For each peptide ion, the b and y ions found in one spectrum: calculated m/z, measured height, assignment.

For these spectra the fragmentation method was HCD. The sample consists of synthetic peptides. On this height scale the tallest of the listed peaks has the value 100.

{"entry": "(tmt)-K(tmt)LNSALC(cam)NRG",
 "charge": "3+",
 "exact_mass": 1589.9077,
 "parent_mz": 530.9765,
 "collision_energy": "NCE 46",
 "Mz": [232.140, 294.218, 346.183, 350.760, 407.781, 451.297, 486.816, 506.214, 543.358, 587.428, 619.298, 680.395, 690.335, 777.367, 814.555, 891.410, 901.587, 972.624, 1004.494],
 "height": [12, 35, 19, 22, 62, 100, 96, 29, 30, 14, 28, 9, 29, 32, 6, 39, 9, 10, 42],
 "ann": ["y2", "b1^2+", "y3", "b2^2+", "b3^2+", "b4^2+", "b5^2+", "y4", "b6^2+", "b1", "y5", "b8^2+", "y6", "y7", "b3", "y8", "b4", "b5", "y9"]}

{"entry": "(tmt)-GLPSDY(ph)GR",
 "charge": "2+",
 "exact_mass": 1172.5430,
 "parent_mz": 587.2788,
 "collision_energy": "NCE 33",
 "Mz": [175.119, 232.140, 287.192, 387.645, 400.276, 475.170, 497.328, 584.361, 590.197, 677.229, 699.387, 774.282, 887.366, 942.417, 999.439],
 "height": [23, 4, 23, 2, 100, 96, 2, 10, 5, 5, 92, 72, 7, 11, 16],
 "ann": ["y1", "y2", "b1", "y6^2+", "b2", "y3", "b3", "b4", "y4", "y5", "b5", "y6", "y7", "b6", "b7"]}

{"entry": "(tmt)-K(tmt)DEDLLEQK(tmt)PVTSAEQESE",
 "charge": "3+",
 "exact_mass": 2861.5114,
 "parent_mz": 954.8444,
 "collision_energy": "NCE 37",
 "Mz": [148.060, 235.092, 294.218, 351.731, 364.135, 416.252, 473.766, 492.194, 530.308, 586.850, 587.428, 651.371, 702.455, 715.401, 831.498, 894.030, 942.556, 946.525, 992.090, 1042.614, 1059.609, 1076.474, 1086.130, 1121.649, 1172.693, 1186.170, 1250.199, 1301.735, 1429.794],
 "height": [25, 30, 2, 27, 2, 7, 100, 2, 31, 27, 8, 28, 18, 15, 3, 61, 9, 28, 15, 8, 9, 1, 6, 8, 14, 16, 4, 9, 7],
 "ann": ["y1", "y2", "b1^2+", "b2^2+", "y3", "b3^2+", "b4^2+", "y4", "b5^2+", "b6^2+", "b1", "b7^2+", "b2", "b8^2+", "b3", "b9^2+", "b10^2+", "b4", "b11^2+", "b12^2+", "b5", "y10", "b13^2+", "b14^2+", "b6", "b15^2+", "b16^2+", "b7", "b8"]}

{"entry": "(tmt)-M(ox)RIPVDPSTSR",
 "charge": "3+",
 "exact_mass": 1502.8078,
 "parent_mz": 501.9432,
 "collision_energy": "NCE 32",
 "Mz": [175.119, 267.157, 274.145, 429.719, 450.231, 479.273, 547.283, 564.312, 621.839, 662.310, 665.355, 761.379, 858.432, 971.516],
 "height": [7, 3, 2, 2, 2, 37, 100, 5, 2, 7, 2, 1, 6, 2],
 "ann": ["y1", "b2^2+", "y5^2+", "y8^2+", "y4", "b6^2+", "y5", "y10^2+", "b9^2+", "y6", "b10^2+", "y7", "y8", "y9"]}

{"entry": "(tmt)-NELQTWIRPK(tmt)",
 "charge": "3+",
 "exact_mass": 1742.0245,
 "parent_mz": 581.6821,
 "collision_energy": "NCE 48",
 "Mz": [237.168, 344.213, 376.276, 464.800, 473.256, 473.328, 579.353, 586.340, 629.430, 635.895, 714.398, 815.446, 928.593, 1001.525, 1029.641, 1157.699],
 "height": [2, 33, 51, 4, 90, 100, 2, 43, 3, 3, 38, 16, 4, 3, 4, 3],
 "ann": ["y2^2+", "b1", "y1", "y5^2+", "b2", "y2", "y7^2+", "b3", "y3", "y8^2+", "b4", "b5", "y5", "b6", "y6", "y7"]}

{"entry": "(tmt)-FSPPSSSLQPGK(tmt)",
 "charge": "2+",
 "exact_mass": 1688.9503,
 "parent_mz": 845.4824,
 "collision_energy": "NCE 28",
 "Mz": [376.276, 377.239, 433.297, 464.271, 530.350, 561.323, 565.324, 613.851, 657.367, 658.409, 745.408, 771.493, 832.440, 858.525, 919.472, 945.557, 1032.556, 1129.641, 1160.615, 1226.694, 1313.726],
 "height": [7, 40, 2, 75, 100, 1, 2, 62, 10, 10, 3, 6, 6, 7, 5, 5, 12, 8, 36, 38, 14],
 "ann": ["y1", "b1", "y2", "b2", "y3", "b3", "y9^2+", "y10^2+", "y11^2+", "y4", "b5", "y5", "b6", "y6", "b7", "y7", "b8", "y9", "b9", "y10", "y11"]}

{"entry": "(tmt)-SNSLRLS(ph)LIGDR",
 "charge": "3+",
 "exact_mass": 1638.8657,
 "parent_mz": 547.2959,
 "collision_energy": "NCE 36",
 "Mz": [175.119, 230.629, 290.146, 317.202, 347.167, 394.235, 431.245, 450.777, 460.251, 518.277, 573.336, 631.361, 647.360, 675.871],
 "height": [100, 2, 2, 8, 19, 43, 10, 6, 23, 40, 17, 13, 2, 4],
 "ann": ["y1", "y4^2+", "y2", "b1", "y3", "b5^2+", "b2", "b6^2+", "y4", "b3", "y5", "b4", "b9^2+", "b10^2+"]}